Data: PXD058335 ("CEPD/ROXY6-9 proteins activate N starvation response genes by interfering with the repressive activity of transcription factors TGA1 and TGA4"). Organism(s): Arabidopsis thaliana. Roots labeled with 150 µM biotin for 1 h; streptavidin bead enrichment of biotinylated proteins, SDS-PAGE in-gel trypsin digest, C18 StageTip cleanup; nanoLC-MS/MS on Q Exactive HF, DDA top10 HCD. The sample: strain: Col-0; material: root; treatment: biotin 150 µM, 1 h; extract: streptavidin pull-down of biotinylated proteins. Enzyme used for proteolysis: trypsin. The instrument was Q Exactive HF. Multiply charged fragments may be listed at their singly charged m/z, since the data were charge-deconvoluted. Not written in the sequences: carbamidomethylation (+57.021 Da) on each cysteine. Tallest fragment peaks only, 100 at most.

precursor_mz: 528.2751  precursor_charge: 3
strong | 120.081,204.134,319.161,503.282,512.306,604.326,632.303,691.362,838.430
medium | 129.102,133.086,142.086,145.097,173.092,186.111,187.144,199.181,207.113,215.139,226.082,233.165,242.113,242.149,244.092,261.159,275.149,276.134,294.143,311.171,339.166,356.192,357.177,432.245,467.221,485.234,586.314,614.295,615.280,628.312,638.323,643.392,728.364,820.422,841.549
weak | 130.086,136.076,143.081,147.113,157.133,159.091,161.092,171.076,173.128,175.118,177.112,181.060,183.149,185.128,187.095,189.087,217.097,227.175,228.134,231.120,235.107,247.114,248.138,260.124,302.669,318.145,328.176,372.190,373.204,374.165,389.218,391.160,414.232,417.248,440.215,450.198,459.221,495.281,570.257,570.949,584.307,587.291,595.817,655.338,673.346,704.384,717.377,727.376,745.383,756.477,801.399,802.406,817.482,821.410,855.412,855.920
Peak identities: 147.113 y1; 204.134 y2; 319.161 y3; 432.245 y4; 503.282 y5; 604.326 y6; 302.669 y6++; 691.362 y7; 838.430 y8; 244.092 b2; 357.177 b3; 485.234 b4; 632.303 b5; 745.383 b6; 129.102 y1-H2O; 130.086 y1-NH3; 414.232 y4-H2O; 586.314 y6-H2O; 673.346 y7-H2O; 820.422 y8-H2O; 821.410 y8-NH3; 226.082 b2-H2O; 339.166 b3-H2O; 467.221 b4-H2O; 614.295 b5-H2O; 615.280 b5-NH3; 728.364 b6-NH3; 145.097 internal-TA-CO; 157.133 internal-AL-CO; 161.092 internal-ST-CO; 171.076 internal-ST-H2O; 173.092 internal-TA; 185.128 internal-AL; 189.087 internal-ST; 207.113 internal-FS-CO; 217.097 internal-FS-H2O; 228.134 internal-NI; 233.165 internal-FI-CO; 235.107 internal-FS; 242.113 internal-STA-H2O; 242.149 internal-IQ; 248.138 internal-QF-CO; 260.124 internal-STA; 261.159 internal-FI; 276.134 internal-QF; 356.192 internal-NIQ; 389.218 internal-IQF; 120.081 F immonium
Peptide: ENIQFIFSTALDGK
Reliability: 0.50
Close rivals: ENIQFIFSTAIDGK (0.50)
The sequence fits with Ile and with Leu.